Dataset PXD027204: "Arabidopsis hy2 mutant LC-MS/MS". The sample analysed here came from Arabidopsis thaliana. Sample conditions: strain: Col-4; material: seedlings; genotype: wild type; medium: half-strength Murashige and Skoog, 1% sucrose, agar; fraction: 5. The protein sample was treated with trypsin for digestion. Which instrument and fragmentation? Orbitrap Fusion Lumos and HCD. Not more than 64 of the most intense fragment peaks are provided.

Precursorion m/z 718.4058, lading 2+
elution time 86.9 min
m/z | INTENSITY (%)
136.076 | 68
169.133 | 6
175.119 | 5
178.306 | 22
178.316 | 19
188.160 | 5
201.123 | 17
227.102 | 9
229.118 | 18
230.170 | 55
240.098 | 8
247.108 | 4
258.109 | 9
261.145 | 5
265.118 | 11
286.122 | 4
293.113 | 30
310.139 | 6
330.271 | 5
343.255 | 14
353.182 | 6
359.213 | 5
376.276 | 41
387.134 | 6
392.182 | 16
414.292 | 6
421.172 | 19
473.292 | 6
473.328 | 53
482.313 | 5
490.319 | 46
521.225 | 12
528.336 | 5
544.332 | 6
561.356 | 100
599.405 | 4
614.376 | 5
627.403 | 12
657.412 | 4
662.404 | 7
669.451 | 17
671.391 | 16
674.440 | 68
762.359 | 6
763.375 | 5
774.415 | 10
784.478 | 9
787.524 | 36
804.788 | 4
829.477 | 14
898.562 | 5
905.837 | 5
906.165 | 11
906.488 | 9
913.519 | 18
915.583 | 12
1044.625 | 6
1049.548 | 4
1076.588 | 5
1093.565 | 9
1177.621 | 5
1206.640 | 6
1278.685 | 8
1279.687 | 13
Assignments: 561.356 (y3), 674.440 (y4), 136.076 (immonium Y), 230.170 (whole tag), 490.319 (y2), 376.276 (y1), 787.524 (y5), 293.113 (internal YE), 421.172 (internal YEQ), 229.118 (b2), 201.123 (a2), 392.182 (b3), 521.225 (b4), 915.583 (y6), 265.118 (internal YE-CO), 258.109 (internal EQ), 240.098 (internal EQ-H2O), 1044.625 (y7), 544.332 (y3-NH3), 473.292 (y2-NH3), 898.562 (y6-NH3), 657.412 (y4-NH3)
Top candidate: DLYEQLIANK[+229.1629] 99%
PTMs: a TMT 6/10/11-plex tag on K10
Theoretical neutral mass: 1434.7921 Da
Explained intensity: 60%
Source protein: Phosphoribulokinase, chloroplastic (At1g32060, P25697)
Taxon: Arabidopsis thaliana
Observed mass: 1434.797 Da